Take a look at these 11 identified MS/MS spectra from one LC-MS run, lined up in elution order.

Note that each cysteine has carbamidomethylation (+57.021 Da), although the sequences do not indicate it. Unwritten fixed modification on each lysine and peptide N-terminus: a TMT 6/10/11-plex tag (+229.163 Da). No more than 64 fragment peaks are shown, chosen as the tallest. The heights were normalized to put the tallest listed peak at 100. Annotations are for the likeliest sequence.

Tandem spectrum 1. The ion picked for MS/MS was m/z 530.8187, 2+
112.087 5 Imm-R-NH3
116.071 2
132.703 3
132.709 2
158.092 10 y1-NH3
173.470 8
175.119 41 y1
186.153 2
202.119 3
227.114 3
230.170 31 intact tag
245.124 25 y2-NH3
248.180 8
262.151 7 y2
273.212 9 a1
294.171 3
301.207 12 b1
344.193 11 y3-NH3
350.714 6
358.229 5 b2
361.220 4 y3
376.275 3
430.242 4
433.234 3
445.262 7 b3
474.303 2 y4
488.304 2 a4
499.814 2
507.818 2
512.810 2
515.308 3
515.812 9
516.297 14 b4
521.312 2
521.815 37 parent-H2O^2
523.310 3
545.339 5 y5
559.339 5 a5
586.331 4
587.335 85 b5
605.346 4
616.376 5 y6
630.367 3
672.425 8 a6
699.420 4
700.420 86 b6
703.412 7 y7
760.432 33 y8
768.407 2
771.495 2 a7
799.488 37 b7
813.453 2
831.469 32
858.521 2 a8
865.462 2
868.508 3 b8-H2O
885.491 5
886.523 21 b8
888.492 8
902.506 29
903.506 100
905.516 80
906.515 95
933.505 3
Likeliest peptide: AGSAAIVSR
ID confidence: 0.99
Precursor mass error: -1.0 ppm
Intensity explained: 54%
Source protein: L-glutamate gamma-semialdehyde dehydrogenase (CTHT_0060010, G0SEX2)

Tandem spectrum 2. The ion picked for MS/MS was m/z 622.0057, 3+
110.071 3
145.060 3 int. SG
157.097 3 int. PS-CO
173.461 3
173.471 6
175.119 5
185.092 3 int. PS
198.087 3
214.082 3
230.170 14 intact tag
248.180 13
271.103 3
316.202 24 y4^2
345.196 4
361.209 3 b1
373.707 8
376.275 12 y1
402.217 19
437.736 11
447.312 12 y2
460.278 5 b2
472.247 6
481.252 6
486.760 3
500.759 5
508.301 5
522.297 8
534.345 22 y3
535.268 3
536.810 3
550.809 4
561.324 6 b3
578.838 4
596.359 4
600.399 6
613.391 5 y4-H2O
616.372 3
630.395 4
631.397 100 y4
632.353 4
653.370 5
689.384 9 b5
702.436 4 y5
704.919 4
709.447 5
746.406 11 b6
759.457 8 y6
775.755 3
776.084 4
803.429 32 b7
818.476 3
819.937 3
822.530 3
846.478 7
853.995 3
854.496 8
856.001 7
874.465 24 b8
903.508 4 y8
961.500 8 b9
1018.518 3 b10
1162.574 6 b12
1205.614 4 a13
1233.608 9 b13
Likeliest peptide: MVTAGGGASGSGAPSAK
ID confidence: 0.99
Precursor mass error: +1.4 ppm
Intensity explained: 63%
Source protein: Vacuolar protein sorting-associated protein 45 (CTHT_0023980, G0S539)

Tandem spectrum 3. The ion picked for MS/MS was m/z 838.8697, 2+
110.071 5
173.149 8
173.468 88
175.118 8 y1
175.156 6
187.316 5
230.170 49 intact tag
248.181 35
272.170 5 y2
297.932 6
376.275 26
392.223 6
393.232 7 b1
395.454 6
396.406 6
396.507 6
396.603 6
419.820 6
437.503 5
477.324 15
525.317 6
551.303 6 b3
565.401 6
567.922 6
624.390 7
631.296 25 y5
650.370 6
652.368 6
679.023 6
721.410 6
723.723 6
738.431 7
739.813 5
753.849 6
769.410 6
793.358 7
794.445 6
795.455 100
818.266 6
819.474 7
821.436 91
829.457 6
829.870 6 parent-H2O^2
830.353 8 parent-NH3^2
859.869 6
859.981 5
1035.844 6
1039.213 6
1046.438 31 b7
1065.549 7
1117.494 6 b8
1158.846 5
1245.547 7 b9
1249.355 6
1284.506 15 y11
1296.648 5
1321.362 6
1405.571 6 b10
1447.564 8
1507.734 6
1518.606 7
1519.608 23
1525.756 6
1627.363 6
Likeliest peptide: YGTGYCDAQCPR
ID confidence: 0.99
Precursor mass error: -2.2 ppm
Intensity explained: 22%
Source protein: Glucanase (CTHT_0031000, G0S477)

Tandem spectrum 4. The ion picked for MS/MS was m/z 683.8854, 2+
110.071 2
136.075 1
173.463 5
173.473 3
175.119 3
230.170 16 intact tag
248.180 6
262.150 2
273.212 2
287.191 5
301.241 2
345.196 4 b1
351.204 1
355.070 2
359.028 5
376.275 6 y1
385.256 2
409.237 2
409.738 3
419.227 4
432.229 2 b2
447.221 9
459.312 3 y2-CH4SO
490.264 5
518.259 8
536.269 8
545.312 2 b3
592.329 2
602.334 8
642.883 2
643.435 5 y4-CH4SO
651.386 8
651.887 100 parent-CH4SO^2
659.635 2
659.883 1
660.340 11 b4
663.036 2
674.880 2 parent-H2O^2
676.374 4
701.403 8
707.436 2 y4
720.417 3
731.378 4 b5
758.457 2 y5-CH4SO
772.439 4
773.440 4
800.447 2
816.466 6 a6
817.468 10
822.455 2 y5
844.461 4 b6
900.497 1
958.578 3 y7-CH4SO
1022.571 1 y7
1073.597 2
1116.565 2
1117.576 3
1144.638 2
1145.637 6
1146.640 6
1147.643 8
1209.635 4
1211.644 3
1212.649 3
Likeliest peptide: DSIDAIM(ox)K
ID confidence: 0.90
Precursor mass error: -1.2 ppm
Intensity explained: 50%
Source protein: 3-hydroxybutyryl-CoA dehydrogenase-like protein (CTHT_0029120, G0S824)
Another precursor seems to contribute: AATEVAQTDLPPTHPIR, 3+, precursor 682.71. Ions: y1 175.119, y3 385.256, b4 602.334, b5 701.403, y6 720.417, b6 772.439, y7 817.468, b7 900.497, b9 1116.565

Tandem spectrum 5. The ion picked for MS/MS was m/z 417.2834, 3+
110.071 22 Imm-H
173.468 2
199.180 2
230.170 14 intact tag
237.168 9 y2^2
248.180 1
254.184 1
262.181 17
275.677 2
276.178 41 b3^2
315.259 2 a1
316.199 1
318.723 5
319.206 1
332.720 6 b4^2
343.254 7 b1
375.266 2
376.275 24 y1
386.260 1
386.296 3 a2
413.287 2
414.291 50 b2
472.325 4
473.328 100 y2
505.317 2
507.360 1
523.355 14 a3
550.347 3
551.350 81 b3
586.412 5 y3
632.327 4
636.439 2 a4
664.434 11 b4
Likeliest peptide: LAHLIPK
ID confidence: 0.99
Precursor mass error: -3.2 ppm
Intensity explained: 88%
Source protein: GYF domain-containing protein (CTHT_0064880, G0SG34)

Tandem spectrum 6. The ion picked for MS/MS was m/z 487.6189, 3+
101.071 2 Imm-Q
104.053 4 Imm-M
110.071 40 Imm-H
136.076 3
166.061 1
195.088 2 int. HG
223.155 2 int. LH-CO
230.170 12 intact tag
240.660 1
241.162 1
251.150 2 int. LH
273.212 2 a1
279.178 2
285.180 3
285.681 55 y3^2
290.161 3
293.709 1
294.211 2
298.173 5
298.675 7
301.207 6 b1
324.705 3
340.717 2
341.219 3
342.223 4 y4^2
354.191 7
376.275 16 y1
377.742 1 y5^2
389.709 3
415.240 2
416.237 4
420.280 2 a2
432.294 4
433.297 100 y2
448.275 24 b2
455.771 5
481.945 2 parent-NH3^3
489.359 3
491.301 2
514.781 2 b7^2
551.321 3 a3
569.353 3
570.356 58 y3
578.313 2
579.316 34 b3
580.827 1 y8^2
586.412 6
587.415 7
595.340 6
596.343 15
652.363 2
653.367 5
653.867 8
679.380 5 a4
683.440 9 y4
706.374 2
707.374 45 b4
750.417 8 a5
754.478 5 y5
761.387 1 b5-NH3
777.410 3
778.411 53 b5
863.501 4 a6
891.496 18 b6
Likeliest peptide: AFMQALHGK
ID confidence: 0.99
Precursor mass error: -1.8 ppm
Intensity explained: 81%
Source protein: Sterol 24-C-methyltransferase (CTHT_0006340, G0RYD9)

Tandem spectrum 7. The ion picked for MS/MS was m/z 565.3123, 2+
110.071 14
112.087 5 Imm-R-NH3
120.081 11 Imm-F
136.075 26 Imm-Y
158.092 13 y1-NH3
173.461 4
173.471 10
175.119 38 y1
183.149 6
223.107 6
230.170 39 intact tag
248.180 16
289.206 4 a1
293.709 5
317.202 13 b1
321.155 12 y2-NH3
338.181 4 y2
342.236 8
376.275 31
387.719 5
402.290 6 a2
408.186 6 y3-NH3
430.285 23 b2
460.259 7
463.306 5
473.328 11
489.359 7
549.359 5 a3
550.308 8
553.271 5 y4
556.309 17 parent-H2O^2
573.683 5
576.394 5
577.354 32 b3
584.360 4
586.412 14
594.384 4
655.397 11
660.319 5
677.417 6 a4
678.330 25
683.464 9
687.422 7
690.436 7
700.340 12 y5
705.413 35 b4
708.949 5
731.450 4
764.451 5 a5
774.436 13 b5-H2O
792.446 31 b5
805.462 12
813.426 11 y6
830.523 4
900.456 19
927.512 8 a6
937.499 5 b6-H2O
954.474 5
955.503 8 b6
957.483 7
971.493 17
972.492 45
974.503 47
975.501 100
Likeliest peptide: SLFQSYR
ID confidence: 0.99
Precursor mass error: -2.7 ppm
Intensity explained: 44%
Source protein: Uncharacterized protein (CTHT_0029690, G0S8F4)

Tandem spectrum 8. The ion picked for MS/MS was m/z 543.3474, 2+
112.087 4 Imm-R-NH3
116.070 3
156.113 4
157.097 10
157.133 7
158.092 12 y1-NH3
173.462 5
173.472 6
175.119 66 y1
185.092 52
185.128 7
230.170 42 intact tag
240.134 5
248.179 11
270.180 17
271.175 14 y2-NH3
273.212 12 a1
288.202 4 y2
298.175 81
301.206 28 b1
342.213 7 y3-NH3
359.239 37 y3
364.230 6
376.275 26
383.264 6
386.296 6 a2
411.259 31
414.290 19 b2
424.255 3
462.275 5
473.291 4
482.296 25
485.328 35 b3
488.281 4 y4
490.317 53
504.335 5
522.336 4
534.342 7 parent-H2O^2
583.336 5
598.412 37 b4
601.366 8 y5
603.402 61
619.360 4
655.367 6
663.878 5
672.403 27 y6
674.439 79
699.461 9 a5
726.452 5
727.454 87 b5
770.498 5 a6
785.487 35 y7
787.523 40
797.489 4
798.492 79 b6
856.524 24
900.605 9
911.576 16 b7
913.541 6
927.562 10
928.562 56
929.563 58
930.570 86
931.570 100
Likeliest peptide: AIALEALR
ID confidence: 0.99
Precursor mass error: -0.4 ppm
Intensity explained: 39%
Source protein: 60S ribosomal protein L10-like protein (CTHT_0063830, G0SEI1)

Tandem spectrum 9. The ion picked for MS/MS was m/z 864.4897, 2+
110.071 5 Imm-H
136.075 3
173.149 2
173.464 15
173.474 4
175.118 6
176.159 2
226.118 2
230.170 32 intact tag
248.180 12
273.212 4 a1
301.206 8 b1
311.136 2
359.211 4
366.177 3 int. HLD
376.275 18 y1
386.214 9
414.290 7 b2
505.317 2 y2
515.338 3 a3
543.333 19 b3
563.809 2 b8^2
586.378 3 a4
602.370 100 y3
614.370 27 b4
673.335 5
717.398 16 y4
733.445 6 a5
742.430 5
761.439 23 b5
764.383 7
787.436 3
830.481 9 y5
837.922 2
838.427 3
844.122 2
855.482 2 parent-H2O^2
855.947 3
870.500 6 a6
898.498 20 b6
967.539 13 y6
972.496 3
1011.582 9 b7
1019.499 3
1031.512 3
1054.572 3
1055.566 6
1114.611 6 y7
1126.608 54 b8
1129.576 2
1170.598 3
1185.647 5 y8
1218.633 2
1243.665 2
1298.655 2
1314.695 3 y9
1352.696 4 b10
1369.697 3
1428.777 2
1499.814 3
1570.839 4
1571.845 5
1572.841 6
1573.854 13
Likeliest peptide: ALEAFHLDPEK
ID confidence: 0.99
Precursor mass error: -0.6 ppm
Intensity explained: 72%
Source protein: Serine hydroxymethyltransferase (CTHT_0016310, G0S282)

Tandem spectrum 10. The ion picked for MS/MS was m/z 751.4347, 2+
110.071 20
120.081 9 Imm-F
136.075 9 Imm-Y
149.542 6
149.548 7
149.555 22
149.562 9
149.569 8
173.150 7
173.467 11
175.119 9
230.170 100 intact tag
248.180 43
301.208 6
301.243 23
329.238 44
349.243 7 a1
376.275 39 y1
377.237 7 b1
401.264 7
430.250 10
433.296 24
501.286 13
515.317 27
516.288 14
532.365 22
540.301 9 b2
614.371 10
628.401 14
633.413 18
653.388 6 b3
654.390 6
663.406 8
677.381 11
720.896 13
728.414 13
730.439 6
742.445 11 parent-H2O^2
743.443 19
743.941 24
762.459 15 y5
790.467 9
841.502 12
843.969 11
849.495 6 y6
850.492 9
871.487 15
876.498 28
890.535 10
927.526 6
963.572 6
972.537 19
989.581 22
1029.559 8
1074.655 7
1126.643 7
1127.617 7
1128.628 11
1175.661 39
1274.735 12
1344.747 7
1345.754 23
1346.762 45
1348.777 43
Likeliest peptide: FYLSASVEK
ID confidence: 0.90
Precursor mass error: -3.0 ppm
Intensity explained: 21%
Source protein: Putative 2 iron, 2 sulfur cluster binding protein (CTHT_0047550, G0S9X8)

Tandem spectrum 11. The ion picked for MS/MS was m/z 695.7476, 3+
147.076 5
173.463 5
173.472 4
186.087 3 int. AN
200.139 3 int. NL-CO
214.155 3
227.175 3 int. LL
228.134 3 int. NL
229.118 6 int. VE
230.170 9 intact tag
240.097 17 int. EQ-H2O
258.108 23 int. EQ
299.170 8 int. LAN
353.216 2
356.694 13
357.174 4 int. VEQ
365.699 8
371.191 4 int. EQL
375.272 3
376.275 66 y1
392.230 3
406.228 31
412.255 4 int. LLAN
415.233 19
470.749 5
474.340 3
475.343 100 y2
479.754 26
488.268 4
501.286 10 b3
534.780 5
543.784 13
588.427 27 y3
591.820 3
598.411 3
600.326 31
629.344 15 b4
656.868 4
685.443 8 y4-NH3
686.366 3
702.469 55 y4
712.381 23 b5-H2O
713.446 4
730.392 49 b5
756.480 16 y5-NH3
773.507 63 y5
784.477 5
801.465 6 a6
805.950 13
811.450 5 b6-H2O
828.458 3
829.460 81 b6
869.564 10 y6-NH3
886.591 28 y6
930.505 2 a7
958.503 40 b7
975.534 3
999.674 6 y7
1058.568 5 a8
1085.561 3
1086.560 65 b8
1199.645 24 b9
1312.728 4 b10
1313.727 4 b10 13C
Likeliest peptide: VGDQTVEQLLANLVK
ID confidence: 0.99
Precursor mass error: -1.8 ppm
Intensity explained: 78%
Source protein: Uncharacterized protein (CTHT_0038930, G0S3U6)

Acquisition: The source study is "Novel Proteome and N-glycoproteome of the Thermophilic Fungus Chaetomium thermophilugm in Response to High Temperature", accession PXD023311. Organism(s): Thermochaetoides thermophila. The digesting enzyme was trypsin. Fragmentation by HCD; spectra measured on Q Exactive Plus.